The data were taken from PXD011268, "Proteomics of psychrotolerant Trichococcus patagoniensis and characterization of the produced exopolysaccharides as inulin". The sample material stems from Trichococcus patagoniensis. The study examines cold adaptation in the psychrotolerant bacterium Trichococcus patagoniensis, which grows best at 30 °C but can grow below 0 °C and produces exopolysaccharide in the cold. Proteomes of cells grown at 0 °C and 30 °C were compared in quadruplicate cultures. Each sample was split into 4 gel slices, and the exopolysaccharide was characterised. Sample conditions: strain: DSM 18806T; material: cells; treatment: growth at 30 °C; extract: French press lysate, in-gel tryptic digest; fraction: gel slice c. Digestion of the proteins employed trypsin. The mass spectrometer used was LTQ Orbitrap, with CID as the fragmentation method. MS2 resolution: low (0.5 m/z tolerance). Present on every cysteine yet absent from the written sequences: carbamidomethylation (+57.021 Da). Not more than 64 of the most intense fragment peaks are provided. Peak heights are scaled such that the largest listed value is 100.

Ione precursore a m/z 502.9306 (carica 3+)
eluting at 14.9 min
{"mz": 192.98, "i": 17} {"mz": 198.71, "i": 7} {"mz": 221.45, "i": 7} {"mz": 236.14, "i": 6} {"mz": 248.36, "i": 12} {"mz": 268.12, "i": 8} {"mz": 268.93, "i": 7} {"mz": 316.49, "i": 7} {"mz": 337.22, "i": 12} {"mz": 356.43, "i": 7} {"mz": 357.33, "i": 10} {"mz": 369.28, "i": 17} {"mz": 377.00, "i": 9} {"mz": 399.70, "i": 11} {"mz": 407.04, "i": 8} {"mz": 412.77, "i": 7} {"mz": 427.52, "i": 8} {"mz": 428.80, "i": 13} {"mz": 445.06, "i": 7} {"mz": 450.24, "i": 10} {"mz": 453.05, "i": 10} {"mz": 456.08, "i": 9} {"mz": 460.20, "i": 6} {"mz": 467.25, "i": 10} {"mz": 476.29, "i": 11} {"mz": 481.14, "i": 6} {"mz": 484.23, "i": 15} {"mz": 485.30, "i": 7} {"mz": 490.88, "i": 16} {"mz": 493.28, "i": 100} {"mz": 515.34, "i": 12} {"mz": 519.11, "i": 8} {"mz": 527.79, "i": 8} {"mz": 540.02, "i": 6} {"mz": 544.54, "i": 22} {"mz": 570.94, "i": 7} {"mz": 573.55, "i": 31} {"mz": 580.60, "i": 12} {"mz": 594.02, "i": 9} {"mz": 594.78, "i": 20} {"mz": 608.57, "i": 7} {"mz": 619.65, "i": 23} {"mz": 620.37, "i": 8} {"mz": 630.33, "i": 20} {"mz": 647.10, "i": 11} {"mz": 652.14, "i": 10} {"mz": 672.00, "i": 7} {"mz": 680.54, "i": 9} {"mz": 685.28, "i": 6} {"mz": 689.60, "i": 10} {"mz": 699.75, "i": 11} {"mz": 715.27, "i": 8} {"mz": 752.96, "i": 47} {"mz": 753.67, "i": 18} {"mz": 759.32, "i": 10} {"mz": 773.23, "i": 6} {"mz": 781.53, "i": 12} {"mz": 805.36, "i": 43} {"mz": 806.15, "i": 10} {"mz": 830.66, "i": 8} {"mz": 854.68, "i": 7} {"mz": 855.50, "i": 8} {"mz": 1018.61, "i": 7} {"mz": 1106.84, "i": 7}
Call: HMIASSVEHPAVTK, probability 0.99
Modifications: none
Formula: C65H107N19O20S
Monoisotopic mass: 1505.7660 Da
Intensity explained: 11%
Bonds covered: 6 of 13
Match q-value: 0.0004
Taxon: Trichococcus patagoniensis
Observed mass: 1505.770 Da
Residues the ladder does not order: H1-A4, S6-V7, P10-V12, T13-K14
Peaks accounted for:
* 248.36 = y2
* 484.23 = y9(2+)
* 515.34 = y5
* 527.79 = y10(2+)
* 630.33 = b12(2+)
* 672.00 = b13-H2O(2+)
* 781.53 = y7
* 855.50 = b8